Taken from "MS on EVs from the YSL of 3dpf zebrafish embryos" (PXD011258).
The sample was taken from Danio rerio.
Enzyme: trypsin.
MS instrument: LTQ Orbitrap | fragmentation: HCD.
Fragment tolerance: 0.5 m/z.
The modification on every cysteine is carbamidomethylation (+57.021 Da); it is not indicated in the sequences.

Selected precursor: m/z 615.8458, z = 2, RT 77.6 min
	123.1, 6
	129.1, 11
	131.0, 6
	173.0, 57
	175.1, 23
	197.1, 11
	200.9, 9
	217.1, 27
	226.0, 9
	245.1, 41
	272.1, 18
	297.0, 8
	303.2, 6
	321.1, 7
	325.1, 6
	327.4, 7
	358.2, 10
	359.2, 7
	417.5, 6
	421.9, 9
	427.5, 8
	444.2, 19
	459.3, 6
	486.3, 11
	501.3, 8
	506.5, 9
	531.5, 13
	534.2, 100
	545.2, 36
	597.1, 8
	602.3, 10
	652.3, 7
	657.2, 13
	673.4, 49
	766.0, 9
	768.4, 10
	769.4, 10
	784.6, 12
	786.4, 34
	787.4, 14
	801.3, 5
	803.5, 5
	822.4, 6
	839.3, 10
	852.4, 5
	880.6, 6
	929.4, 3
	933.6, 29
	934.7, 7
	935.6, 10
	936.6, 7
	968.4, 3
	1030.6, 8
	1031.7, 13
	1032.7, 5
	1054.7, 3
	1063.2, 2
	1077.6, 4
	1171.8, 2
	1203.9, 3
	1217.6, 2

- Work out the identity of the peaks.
  y1 (175.1) | y4 (444.2) | y5 (545.2) | y6 (673.4) | y7 (786.4) | y8 (933.6) | y9 (1030.6) | y7-H2O (768.4) | b9-NH3 (968.4) | a2 (173.0) | y8 isotope (934.7)

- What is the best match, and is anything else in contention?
  SIPFLQTPTAR (confident, 99%)

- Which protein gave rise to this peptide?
  Cell surface glycoprotein MUC18 isoform X1 (mcama, A0AB32TSS9), residues 528 to 538.

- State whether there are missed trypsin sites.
  The peptide contains none.